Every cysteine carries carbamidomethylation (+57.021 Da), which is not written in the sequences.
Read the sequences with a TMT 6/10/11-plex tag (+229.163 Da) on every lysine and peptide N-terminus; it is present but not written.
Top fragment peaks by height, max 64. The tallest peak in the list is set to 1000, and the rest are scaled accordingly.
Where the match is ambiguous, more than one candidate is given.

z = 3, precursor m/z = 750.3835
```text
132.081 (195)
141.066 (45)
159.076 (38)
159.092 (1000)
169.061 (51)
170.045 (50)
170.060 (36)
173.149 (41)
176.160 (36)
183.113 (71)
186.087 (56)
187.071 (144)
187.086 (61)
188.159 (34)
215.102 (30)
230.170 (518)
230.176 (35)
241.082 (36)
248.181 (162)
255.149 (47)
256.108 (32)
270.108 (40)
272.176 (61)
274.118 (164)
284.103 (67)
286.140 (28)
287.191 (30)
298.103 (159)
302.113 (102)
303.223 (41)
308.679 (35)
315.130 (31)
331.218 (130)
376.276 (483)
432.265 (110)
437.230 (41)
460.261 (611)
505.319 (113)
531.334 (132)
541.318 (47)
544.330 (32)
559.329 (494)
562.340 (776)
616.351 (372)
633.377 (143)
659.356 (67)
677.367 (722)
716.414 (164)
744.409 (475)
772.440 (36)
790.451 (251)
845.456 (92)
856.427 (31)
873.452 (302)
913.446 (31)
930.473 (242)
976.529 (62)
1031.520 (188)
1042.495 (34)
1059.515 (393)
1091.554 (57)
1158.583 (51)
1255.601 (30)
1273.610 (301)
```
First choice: TEVGQEGEVDWLDGEK (confident)
Mods: only the fixed ones | Formula: C92[13C]8H155N21[15N]2O35 | Calculated mass: 2248.1265 Da | Cleavages seen: 15 of 15 | Species: Rattus norvegicus | Residues whose order the peaks leave open: none
Marked peaks:
- immonium W, 159.092
- y3, 562.340
- y4, 677.367
- b2, 460.261
- whole tag, 230.170
- b3, 559.329
- y1, 376.276
- b5, 744.409
- b8, 1059.515
- b4, 616.351
- b6, 873.452
- b10, 1273.610
- y5, 790.451
- b7, 930.473
- a8, 1031.520
- int DW-CO, 274.118
- a5, 716.414
- int EG, 187.071
- a3, 531.334
- b1, 331.218
- y2, 505.319
- a2, 432.265
- int DW, 302.113
- a6, 845.456
- y4-H2O, 659.356
- y6, 976.529
- y7, 1091.554
- int GQ, 186.087
- int EG-H2O, 169.061
- b9, 1158.583
- b3-H2O, 541.318
- a1, 303.223
- int EG-CO, 159.076
- y5-H2O, 772.440
- b8-NH3, 1042.495
- y3-H2O, 544.330
- int GQE, 315.130
- b7-NH3, 913.446
- b6-NH3, 856.427
- b10-H2O, 1255.601
- int VD, 215.102
- int EVG, 286.140

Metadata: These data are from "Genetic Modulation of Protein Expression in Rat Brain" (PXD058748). The sample derives from Rattus norvegicus. The sample: material: whole brain. Enzymatic digestion was performed using trypsin. Fragmentation was carried out by HCD, with Orbitrap Fusion as the instrument.